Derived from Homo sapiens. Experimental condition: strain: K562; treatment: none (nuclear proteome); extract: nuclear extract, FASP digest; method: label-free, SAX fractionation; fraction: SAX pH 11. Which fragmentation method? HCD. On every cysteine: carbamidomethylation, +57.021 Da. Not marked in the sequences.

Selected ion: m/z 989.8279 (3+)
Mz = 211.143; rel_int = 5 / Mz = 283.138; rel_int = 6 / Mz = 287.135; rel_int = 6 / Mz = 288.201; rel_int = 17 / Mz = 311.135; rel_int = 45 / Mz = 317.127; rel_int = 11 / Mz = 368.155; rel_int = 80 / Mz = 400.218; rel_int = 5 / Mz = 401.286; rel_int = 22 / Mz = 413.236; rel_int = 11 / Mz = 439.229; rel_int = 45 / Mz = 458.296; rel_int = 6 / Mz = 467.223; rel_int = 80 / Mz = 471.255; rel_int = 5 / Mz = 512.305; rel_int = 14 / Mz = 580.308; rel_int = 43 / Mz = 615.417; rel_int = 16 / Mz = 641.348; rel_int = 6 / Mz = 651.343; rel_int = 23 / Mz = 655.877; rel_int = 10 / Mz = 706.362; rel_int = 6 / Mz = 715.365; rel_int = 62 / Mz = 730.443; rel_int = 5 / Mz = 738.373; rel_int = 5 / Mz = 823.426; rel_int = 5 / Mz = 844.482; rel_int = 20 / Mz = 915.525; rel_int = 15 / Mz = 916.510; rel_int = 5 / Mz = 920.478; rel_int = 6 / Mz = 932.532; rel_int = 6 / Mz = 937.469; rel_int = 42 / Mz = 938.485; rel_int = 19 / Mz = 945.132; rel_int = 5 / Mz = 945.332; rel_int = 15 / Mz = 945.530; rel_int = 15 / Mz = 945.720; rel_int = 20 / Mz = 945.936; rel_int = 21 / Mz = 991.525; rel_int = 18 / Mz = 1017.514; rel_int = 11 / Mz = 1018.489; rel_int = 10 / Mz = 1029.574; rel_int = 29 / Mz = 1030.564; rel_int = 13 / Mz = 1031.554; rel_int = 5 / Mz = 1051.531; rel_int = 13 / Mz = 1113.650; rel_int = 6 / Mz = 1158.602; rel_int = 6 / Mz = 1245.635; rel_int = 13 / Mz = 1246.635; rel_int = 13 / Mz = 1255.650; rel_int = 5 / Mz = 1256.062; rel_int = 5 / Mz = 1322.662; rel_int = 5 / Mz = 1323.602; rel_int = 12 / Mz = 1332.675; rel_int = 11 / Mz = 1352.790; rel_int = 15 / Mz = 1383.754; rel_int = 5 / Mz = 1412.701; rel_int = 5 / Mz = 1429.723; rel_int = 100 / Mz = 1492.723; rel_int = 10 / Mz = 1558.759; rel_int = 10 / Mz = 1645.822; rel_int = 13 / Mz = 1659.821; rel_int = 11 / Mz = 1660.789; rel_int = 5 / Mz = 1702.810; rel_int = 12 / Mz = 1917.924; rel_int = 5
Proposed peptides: {"[Gln->pyro-Glu]-QAQGVLASQALSQGSEPSSENANDTIILR": "99%"}
PTMs: cyclisation to pyroglutamate on the N-terminus
Monoisotopic mass: 2966.4581 Da
Precursor mass error: +1.3 ppm
Matched intensity: 71%
Bonds covered: 23 of 28
Protein's organism: Homo sapiens
Measured neutral mass: 2966.462 Da
Order not fixed by the main ion series: Q1-Q3, S12-Q13, T25-I26, L28-R29
Peak assignments:
- 283.138: a3
- 287.135: internal ASQ
- 288.201: y2
- 311.135: b3
- 368.155: b4
- 400.218: internal LASQ
- 401.286: y3
- 439.229: a5
- 467.223: b5
- 580.308: b6
- 615.417: y5
- 651.343: b7
- 706.362: y13-H2O^2+
- 715.365: y13^2+
- 730.443: y6
- 738.373: b8
- 844.482: y7
- 915.525: y8
- 937.469: b10
- 1029.574: y9
- 1051.531: y20^2+
- 1158.602: y10
- 1245.635: y11
- 1246.635: y11 13C
- 1322.662: b14
- 1332.675: y12
- 1412.701: y13-NH3
- 1429.723: y13
- 1558.759: y14
- 1645.822: y15
- 1702.810: y16
- 1917.924: y18